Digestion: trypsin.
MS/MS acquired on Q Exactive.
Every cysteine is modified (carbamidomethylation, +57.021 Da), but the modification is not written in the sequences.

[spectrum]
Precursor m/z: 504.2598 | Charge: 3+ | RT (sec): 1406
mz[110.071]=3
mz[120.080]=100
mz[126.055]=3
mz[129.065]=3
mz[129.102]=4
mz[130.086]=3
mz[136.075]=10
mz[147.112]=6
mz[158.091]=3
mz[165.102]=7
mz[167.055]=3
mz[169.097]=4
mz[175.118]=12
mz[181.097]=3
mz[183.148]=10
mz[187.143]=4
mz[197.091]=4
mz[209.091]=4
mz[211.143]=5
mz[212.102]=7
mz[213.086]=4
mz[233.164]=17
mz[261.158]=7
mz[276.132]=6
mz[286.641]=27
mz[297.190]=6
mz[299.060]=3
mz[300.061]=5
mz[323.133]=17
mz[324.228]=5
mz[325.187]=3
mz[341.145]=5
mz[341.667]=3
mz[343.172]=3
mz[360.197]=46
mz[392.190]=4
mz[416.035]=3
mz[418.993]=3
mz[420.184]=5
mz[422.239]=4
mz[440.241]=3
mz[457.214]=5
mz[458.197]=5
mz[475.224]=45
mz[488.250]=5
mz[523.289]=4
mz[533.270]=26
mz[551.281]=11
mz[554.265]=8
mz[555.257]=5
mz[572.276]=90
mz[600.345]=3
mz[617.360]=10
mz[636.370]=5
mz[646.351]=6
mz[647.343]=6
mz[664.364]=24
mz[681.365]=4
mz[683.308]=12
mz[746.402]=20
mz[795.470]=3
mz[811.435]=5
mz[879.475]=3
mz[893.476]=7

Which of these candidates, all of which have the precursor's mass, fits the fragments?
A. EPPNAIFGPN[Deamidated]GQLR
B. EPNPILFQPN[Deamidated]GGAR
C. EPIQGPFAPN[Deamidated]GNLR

Option B: EPNPILFQPN[Deamidated]GGAR. Series b and y, matched ions: 1 for A, 9 for B and 1 for C.

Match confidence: very high, 99%
Marked peaks: 120.080 -> F immonium, 129.065 -> internal-GA, 158.091 -> y1-NH3, 175.118 -> y1, 183.148 -> internal-PI-CO, 209.091 -> b2-H2O, 211.143 -> internal-PI, 212.102 -> internal-PN, 213.086 -> internal-PN[Deamidated], 233.164 -> internal-LF-CO, 261.158 -> internal-LF, 276.132 -> internal-FQ, 286.641 -> y6++, 323.133 -> b3-H2O, 324.228 -> internal-PIL, 325.187 -> internal-NPI, 341.145 -> b3, 343.172 -> y4-NH3, 360.197 -> y4, 420.184 -> b4-H2O, 422.239 -> internal-PNPI, 458.197 -> y5-NH3, 475.224 -> y5, 523.289 -> a5, 533.270 -> b5-H2O, 551.281 -> b5, 572.276 -> y6, 636.370 -> a6, 646.351 -> b6-H2O, 647.343 -> b6-NH3, 664.364 -> b6, 683.308 -> y7-NH3, 811.435 -> b7